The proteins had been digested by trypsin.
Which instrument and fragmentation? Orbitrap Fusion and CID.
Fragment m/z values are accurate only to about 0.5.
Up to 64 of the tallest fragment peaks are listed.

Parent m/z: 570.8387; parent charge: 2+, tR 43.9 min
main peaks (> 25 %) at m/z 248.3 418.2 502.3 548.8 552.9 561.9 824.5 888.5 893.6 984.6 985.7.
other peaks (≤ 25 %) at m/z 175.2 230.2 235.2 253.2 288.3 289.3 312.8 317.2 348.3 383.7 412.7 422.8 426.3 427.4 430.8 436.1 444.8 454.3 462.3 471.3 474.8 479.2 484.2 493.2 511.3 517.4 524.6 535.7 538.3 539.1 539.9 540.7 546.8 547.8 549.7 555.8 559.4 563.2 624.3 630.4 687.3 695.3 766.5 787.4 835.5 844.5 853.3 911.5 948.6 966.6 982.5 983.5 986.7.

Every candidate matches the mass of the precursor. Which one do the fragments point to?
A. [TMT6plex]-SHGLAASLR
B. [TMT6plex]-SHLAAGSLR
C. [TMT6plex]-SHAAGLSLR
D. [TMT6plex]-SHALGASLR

Chosen: A ([TMT6plex]-SHGLAASLR). b and y ions that find a matching peak: 20 for A, 13 for B, 13 for C and 15 for D.

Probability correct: 0.99
Identified fragments:
  175.2 y1
  288.3 y2
  289.3 a1
  312.8 b4^2
  317.2 b1
  412.7 y8^2
  426.3 a2
  436.1 b2-H2O
  454.3 b2
  493.2 b3-H2O
  511.3 b3
  517.4 y5
  561.9 p-H2O^2
  624.3 b4
  630.4 y6
  687.3 y7
  695.3 b5
  766.5 b6
  824.5 y8
  835.5 b7-H2O
  853.3 b7
  948.6 b8-H2O
  966.6 b8